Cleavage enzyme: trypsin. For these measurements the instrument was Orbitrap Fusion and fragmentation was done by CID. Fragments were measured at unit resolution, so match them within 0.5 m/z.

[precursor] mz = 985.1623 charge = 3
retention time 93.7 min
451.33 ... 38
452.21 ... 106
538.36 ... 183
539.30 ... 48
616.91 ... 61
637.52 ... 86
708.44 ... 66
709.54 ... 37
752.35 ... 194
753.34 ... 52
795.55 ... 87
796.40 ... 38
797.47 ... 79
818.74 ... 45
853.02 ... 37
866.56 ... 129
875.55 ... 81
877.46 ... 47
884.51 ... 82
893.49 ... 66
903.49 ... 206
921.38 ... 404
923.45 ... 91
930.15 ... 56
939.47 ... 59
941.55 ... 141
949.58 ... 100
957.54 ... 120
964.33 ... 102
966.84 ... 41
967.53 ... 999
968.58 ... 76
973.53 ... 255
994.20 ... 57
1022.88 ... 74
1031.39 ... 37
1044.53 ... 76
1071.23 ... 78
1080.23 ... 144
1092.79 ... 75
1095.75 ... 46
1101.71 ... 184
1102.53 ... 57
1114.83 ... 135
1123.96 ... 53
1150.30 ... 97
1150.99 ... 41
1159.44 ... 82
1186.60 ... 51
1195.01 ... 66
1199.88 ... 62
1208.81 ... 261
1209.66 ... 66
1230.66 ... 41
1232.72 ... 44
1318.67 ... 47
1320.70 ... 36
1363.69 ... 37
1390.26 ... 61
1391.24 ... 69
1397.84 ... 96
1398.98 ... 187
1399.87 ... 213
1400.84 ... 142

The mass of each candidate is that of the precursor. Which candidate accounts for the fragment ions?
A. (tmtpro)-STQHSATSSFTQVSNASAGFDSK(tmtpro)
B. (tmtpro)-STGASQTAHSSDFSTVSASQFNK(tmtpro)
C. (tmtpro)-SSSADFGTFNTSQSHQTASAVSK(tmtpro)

(tmtpro)-SSSADFGTFNTSQSHQTASAVSK(tmtpro), candidate C.

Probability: 0.99
Fragment matches: 967.53 y7, 921.38 b15-H2O 2+ or b15-NH3 2+, 1208.81 b21 2+, 752.35 b5, 1101.71 y18 2+, 538.36 y2, 1080.23 b18 2+, 1114.83 b19-H2O 2+, 866.56 y6, 1150.30 b20-H2O 2+ or y19-H2O 2+, 795.55 y5, 637.52 y3 or b4, 1159.44 y19 2+ or b20 2+, 875.55 y14 2+, 968.58 y7 M+1, 1044.53 b17 2+, 708.44 y4, 616.91 y9 2+, 994.20 b16 2+, 930.15 b15 2+, 753.34 b5 M+1, 1186.60 b9-H2O, 539.30 y2 M+1, 1318.67 b10, 1095.75 y8, 818.74 y13 2+, 1232.72 y9, 796.40 y5 M+1, 709.54 y4 M+1